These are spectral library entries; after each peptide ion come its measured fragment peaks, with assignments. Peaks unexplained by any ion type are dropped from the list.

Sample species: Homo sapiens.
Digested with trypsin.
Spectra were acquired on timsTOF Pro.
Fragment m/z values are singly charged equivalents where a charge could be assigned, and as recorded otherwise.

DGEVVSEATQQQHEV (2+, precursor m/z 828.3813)
302.094, 26 <b3>; 383.156, 9 <b4-H2O>; 401.166, 59 <b4>; 472.244, 23 <a5>; 500.232, 44 <b5>; 512.248, 8 <y4>; 587.268, 13 <b6>; 619.289, 6 <y11-H2O 2+>; 640.301, 9 <y5>; 669.321, 8 <y12-NH3 2+>;
698.298, 18 <b7-H2O>; 716.300, 11 <b7>; 750.365, 8 <y6-H2O>; 768.377, 8 <y6>; 869.412, 28 <y7>; 888.398, 9 <b9>; 940.458, 21 <y8>; 1052.477, 10 <y9-NH3>; 1069.493, 17 <y9>; 1139.503, 14 <y10-NH3>;
1156.529, 100 <y10>; 1255.599, 41 <y11>
Certainty: near certain

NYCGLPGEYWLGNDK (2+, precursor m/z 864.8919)
381.121, 18 <b3>; 433.203, 8 <y4>; 438.146, 27 <b4>; 546.284, 9 <y5>; 732.365, 28 <y6>; 856.387, 5 <prec-NH3 2+>; 895.434, 13 <y7>; 1081.493, 7 <y9>; 1178.552, 100 <y10>; 1451.674, 7 <y13>
Certainty: near certain